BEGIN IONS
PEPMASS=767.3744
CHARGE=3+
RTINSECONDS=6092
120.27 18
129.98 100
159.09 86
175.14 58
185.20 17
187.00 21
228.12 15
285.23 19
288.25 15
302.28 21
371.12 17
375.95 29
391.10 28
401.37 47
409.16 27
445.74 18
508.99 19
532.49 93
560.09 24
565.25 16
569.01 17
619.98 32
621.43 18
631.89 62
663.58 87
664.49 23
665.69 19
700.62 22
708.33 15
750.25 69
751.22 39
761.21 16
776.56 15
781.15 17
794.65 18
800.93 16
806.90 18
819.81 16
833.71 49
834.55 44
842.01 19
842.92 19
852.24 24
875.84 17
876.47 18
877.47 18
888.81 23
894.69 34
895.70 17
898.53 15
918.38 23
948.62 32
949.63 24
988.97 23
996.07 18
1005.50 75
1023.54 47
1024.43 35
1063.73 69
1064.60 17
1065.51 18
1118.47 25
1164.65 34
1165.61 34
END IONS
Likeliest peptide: HGLTPDEWSITDDGLMMLIR (prob. 0.99)
Calculated monoisotopic mass: 2299.0977 Da
Mass error: +1.6 ppm
Bonds covered: 13 of 19
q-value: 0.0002
Precursor neutral mass: 2299.101 Da
Order taken from the database: H1-T4, P5-D6, W8-S9, T11-D12
Annotated peaks: 532.49 y4, 663.58 y5, 159.09 imm W, 1005.50 b9-H2O, 750.25 b7, 1063.73 y9 or b19²⁺, 175.14 y1, 833.71 y7, 401.37 y3, 1023.54 b9, 751.22 b7 13C, 1024.43 b9 13C, 1164.65 y10, 948.62 y8, 375.95 b7²⁺, 409.16 b4, 560.09 b10-H2O²⁺, 949.63 y8 13C, 664.49 y5 13C, 621.43 b6, 569.01 b10²⁺, 819.81 b15²⁺, 288.25 y2, 776.56 y6

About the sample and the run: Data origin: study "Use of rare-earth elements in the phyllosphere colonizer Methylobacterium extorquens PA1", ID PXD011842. The sample under study is from Methylorubrum extorquens PA1. The sample: strain: PA1; material: bacterial cells. The sample was digested using trypsin. How were the spectra acquired? On Orbitrap Fusion, using HCD. Fragments were measured at unit resolution, so match them within 0.5 m/z.